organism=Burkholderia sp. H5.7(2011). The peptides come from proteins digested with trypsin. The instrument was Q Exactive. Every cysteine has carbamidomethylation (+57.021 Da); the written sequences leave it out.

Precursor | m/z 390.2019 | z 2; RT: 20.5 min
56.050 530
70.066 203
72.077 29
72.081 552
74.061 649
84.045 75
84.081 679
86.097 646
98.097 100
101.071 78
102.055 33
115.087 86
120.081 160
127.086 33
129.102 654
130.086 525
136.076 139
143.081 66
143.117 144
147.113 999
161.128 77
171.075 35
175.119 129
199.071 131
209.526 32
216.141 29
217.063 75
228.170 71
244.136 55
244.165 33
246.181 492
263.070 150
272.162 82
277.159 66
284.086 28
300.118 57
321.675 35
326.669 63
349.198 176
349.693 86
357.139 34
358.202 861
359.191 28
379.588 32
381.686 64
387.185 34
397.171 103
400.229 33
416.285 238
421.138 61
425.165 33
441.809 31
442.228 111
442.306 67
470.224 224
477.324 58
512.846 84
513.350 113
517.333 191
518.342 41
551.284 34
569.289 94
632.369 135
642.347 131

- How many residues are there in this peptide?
  A total of 7 residues.

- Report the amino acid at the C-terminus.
  The residue is lysine (K).

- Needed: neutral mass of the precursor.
  778.389 Da. Working: subtract the proton mass 1.00728 from the m/z, then multiply by 2.

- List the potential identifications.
  M(+15.99)DTGIVK (prob. 0.99)

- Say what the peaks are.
  72.081 [immonium V] | 74.061 [immonium T] | 84.081 [immonium K-NH3] | 86.097 [immonium L/I] | 129.102 [y1-H2O] | 130.086 [y1-NH3] | 147.113 [y1] | 199.071 [b2-CH4SO] | 228.170 [y2-H2O] | 246.181 [y2] | 263.070 [b2] | 272.162 [TGI internal] | 300.118 [b3-CH4SO] | 357.139 [b4-CH4SO] | 358.202 [p-CH4SO^2] | 381.686 [p-NH3^2] | 387.185 [DTGI internal] | 416.285 [y4] | 421.138 [b4] | 470.224 [b5-CH4SO] | 517.333 [y5] | 569.289 [b6-CH4SO] | 632.369 [y6]

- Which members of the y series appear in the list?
  y1, y2, y4, y5 and y6.

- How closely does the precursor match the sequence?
  A theoretical m/z of 390.2020 puts the error at -0.3 ppm.